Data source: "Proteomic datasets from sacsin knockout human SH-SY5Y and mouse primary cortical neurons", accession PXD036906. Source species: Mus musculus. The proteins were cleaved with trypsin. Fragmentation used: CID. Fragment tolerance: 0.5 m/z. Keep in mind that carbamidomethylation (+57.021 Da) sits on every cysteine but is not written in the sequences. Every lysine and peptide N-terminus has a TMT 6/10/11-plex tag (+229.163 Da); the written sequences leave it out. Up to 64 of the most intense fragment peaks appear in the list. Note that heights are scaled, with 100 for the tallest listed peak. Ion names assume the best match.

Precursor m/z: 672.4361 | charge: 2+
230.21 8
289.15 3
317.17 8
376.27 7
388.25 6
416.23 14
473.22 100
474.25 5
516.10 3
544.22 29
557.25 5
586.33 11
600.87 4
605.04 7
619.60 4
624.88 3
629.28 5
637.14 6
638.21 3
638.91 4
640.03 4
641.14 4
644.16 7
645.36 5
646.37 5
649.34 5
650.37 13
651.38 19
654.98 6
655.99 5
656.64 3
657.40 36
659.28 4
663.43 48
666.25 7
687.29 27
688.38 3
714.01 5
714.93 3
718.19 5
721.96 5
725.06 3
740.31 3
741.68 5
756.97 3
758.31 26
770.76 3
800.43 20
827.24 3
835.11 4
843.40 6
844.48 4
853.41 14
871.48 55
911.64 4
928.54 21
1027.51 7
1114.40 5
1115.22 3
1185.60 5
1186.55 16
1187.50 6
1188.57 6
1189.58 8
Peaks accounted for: 376.27: y1, 473.22: y2, 586.33: y3, 687.29: y4, 800.43: y5, 928.54: y6, 1027.51: y7, 317.17: b1, 416.23: b2, 544.22: b3, 657.40: b4, 758.31: b5, 871.48: b6, 740.31: b5-H2O, 853.41: b6-H2O, 289.15: a1, 388.25: a2, 663.43: p-H2O²⁺, 474.25: y2+i, 688.38: y4+i
Peptide call: SVQITLPK
Reliability: very high, 99%
Modified residues: only the fixed ones
Elemental formula: C56[13C]8H112N12[15N]2O16
Precursor mass error: -1.0 ppm
Matched intensity: 65%
Cleavages seen: 7 of 7
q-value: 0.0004
Order taken from the database: none